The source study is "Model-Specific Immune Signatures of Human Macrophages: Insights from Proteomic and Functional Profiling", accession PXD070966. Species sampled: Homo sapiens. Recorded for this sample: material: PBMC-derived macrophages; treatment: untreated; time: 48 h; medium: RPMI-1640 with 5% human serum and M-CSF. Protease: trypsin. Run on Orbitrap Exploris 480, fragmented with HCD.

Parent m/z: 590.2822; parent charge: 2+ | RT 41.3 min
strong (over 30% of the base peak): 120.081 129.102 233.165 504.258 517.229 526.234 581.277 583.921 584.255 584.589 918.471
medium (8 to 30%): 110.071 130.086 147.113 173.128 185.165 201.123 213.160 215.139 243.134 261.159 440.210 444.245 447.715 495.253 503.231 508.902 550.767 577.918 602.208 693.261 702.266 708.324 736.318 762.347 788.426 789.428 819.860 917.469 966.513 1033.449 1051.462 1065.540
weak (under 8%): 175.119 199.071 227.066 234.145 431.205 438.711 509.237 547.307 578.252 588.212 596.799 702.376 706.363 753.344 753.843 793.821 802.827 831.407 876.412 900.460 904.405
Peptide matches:
- KDISAMEEEK - fair
Measured neutral mass: 1178.550 Da
Interpreted peaks: 147.113 [y_1] | 736.318 [y_6] | 1051.462 [y_9] | 526.234 [y_9(2+)] | 444.245 [b_4] | 904.405 [b_8] | 1033.449 [b_9] | 517.229 [b_9(2+)] | 129.102 [y_1-18] | 130.086 [y_1-17] | 876.412 [a_8] | 581.277 [parent-18(2+)]